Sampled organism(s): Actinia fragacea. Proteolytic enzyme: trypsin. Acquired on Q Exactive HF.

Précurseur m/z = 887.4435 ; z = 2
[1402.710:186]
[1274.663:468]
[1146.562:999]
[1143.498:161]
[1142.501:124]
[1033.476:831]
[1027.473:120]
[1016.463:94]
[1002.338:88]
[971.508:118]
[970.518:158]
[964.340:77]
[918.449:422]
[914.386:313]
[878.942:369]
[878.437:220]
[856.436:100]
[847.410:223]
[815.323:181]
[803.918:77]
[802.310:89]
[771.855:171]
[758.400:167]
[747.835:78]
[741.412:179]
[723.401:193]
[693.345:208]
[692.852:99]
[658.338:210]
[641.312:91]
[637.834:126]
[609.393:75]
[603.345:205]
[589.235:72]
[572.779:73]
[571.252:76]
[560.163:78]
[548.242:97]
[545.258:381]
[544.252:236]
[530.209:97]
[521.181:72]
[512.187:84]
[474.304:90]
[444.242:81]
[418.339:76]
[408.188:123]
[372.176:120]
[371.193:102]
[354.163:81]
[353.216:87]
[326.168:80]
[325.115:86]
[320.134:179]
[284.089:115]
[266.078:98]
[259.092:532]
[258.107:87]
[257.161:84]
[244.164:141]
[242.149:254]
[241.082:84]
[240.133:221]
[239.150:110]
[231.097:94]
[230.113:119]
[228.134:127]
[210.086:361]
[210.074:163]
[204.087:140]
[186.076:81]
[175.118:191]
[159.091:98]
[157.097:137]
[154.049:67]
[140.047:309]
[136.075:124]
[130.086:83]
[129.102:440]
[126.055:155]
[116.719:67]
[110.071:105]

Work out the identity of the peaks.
{"y1 +R": 175.12, "y4 +SLV": 474.30, "y5 +E": 603.35, "y7 +ED": 847.41, "y8 +A": 918.45, "y9 +D": 1033.48, "y10 +L": 1146.56, "y11 +K": 1274.66, "y11 2+": 637.83, "y12 +Q": 1402.71, "y13 2+ +I": 758.40, "b2 +EE": 259.09, "b3 +I": 372.18, "b6 +QKL": 741.41, "b7 +D": 856.44, "y2-NH3": 257.16, "y12-H2O 2+": 692.85, "y12-NH3 2+": 693.35, "b2-H2O": 241.08, "b3-H2O": 354.16, "b6-H2O": 723.40, "a2": 231.10, "parent-H2O 2+": 878.44, "parent-NH3 2+": 878.94, "int(IQ)": 242.15, "int(EIQ)": 371.19}

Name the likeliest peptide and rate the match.
EEIQKLDAEDESLVR, very high

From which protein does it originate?
Rho GDP-dissociation inhibitor 3 (LOC116295375, A0A6P8HUR1, Actinia tenebrosa), residues 32 to 46.

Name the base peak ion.
The ion observed at m/z 1146.562 is y10. It represents the last 10 residues (LDAEDESLVR), charge 1+.